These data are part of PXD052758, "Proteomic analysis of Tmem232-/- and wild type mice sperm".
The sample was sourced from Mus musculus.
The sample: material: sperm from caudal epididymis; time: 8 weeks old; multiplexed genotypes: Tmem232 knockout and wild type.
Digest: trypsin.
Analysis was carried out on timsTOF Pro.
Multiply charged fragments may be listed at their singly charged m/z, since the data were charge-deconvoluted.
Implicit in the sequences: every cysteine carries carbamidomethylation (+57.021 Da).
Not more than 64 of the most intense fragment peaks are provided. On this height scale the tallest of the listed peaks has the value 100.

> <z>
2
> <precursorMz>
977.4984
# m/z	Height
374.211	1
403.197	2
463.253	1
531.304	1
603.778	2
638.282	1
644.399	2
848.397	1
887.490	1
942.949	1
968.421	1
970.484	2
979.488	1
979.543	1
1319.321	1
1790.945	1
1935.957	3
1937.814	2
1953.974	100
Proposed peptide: YSLVNQQSFQDIKPMR
Conf.: very likely
Modified residues: none; Formula: C86H136N24O26S; Precursor mass error: +2.3 ppm; Matched intensity: 5%; Neutral mass: 1952.982 Da
Assigned peaks: y4+ at 531.304, y5+ at 644.399, y7+ at 887.490, y15+ at 1790.945, b4+ at 463.253